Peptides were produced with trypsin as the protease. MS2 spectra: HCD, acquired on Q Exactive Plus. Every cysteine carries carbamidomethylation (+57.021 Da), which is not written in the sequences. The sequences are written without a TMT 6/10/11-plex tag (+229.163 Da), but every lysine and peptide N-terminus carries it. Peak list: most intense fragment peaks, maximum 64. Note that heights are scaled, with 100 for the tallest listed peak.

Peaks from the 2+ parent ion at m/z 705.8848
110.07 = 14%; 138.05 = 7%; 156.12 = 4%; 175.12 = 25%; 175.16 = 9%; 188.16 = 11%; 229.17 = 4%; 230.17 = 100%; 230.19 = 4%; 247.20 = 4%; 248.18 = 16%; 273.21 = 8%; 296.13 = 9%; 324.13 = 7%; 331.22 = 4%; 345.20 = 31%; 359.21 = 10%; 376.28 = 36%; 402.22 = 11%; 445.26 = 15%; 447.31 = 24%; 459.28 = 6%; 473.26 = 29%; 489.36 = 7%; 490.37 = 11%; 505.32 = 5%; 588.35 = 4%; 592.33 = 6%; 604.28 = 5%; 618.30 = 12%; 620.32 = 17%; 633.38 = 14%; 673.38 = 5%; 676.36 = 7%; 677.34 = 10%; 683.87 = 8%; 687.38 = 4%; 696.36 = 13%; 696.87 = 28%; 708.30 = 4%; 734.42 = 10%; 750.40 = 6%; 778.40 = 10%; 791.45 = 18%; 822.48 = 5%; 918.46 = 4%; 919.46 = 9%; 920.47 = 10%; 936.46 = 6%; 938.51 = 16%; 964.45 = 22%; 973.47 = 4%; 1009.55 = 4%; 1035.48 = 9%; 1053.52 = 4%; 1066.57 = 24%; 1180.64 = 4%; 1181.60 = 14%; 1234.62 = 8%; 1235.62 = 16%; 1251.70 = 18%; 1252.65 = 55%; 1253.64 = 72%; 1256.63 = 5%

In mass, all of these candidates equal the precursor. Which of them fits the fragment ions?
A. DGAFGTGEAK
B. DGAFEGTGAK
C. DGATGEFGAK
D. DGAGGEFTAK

Candidate A: DGAFGTGEAK.

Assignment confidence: confident, 99%
Interpreted peaks: 230.17 -> cleaved tag; 345.20 -> b1; 376.28 -> y1; 402.22 -> b2; 445.26 -> a3; 447.31 -> y2; 473.26 -> b3; 592.33 -> a4; 620.32 -> b4; 633.38 -> y4; 677.34 -> b5; 696.87 -> p-H2O^2; 734.42 -> y5; 750.40 -> a6; 778.40 -> b6; 791.45 -> y6; 936.46 -> a8; 938.51 -> y7; 964.45 -> b8; 1009.55 -> y8; 1035.48 -> b9; 1066.57 -> y9